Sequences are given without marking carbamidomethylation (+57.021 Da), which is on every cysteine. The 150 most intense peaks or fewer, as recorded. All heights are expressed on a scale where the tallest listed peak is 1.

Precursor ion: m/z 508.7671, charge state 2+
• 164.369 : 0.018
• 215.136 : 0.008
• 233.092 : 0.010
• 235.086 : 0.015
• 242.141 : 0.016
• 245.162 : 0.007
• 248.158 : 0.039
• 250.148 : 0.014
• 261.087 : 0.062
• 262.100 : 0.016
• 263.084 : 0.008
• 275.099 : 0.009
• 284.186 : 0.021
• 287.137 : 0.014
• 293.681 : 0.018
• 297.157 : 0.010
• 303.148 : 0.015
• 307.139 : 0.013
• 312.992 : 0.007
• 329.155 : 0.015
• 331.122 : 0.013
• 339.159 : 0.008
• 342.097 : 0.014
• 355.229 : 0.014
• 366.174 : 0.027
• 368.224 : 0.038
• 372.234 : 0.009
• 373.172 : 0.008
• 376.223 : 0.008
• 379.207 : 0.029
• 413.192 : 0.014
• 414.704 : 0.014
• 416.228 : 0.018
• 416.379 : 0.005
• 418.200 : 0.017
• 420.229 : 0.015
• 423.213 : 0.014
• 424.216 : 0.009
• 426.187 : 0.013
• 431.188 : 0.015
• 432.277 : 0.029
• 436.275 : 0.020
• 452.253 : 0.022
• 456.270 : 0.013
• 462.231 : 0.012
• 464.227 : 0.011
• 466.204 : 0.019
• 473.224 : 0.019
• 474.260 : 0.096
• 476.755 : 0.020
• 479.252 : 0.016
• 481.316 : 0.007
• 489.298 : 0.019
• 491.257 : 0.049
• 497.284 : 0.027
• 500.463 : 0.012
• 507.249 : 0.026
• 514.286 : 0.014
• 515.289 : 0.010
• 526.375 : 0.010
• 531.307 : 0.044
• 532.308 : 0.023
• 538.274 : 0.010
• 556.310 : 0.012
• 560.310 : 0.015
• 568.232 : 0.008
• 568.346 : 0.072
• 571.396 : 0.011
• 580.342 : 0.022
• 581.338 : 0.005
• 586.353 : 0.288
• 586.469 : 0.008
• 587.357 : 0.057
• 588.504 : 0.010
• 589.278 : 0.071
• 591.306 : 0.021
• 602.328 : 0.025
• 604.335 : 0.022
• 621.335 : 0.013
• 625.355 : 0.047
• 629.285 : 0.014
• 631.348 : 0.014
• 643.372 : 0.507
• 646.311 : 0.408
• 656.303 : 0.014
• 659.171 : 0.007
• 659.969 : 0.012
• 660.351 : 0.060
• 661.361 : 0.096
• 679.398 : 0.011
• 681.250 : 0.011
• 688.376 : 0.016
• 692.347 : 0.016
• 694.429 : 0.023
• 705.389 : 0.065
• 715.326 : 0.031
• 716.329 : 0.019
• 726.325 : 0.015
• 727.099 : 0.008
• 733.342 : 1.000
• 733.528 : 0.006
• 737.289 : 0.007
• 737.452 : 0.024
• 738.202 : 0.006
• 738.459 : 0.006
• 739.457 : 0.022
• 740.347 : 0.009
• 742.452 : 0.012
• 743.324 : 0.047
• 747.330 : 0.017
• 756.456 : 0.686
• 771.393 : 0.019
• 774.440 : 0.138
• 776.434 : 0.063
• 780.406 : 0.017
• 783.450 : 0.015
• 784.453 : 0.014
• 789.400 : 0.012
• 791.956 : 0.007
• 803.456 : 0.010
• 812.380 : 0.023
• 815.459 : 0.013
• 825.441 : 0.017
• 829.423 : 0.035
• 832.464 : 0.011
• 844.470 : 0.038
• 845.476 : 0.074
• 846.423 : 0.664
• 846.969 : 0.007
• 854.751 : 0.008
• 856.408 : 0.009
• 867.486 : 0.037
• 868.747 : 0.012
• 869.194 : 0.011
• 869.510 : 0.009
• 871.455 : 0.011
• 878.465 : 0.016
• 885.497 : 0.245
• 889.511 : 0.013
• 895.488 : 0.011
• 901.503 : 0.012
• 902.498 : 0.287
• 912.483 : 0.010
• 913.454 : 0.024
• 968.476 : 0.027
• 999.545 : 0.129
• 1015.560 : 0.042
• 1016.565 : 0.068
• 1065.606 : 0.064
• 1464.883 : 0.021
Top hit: MELGPGAITK (confidence 99%)
Mods: none; Mass error: -17.3 ppm; Explained intensity: 29%; Bonds covered: 8 of 9; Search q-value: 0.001; Protein: Carboxypeptidase (PDIGIT_LOCUS9668, A0A9W4UIF6); Organism: Periconia digitata; Residues the ladder does not order: T9-K10
Marked peaks: 233.09 (a2+); 248.16 (y2+); 261.09 (b2+); 293.68 (y6++); 431.19 (b4+); 432.28 (y4+); 489.30 (y5+); 568.35 (y6-H2O+); 586.35 (y6+); 587.36 (y6+ 13C); 625.36 (y7-H2O+); 643.37 (y7+); 656.30 (b7+); 756.46 (y8+); 867.49 (y9-H2O+); 885.50 (y9+)

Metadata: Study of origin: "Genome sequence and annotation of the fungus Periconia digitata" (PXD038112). The sample was obtained from Periconia digitata. Recorded for this sample: strain: Y3 (CNCM I-4278); material: mycelium. The digestion used trypsin. Data acquired on timsTOF Pro.